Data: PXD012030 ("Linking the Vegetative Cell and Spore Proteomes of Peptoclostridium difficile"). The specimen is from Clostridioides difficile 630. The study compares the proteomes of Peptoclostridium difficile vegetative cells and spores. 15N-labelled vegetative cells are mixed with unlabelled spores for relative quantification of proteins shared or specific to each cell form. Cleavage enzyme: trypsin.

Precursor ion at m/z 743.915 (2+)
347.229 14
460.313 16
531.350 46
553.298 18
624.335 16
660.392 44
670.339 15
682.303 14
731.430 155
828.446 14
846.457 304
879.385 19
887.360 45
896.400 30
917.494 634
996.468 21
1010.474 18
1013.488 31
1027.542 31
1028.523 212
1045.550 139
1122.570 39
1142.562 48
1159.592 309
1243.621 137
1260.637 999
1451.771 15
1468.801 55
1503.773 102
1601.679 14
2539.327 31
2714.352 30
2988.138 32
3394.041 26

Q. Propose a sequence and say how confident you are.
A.
#1 IITNQADAEAIVTK, high, 99%

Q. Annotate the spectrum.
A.
- y3, 347.229
- y4, 460.313
- y5, 531.350
- b5-NH3, 553.298
- b6-NH3, 624.335
- y6, 660.392
- y7, 731.430
- y8-H2O, 828.446
- y8, 846.457
- y9, 917.494
- b10-NH3, 1010.474
- y10-H2O, 1027.542
- y10-NH3, 1028.523
- y10, 1045.550
- b11-H2O, 1122.570
- y11-NH3, 1142.562
- y11, 1159.592
- y12-NH3, 1243.621
- y12, 1260.637

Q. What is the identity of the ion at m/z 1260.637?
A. The peak at m/z 1260.637 is y12: the last 12 residues (TNQADAEAIVTK), charge 1+.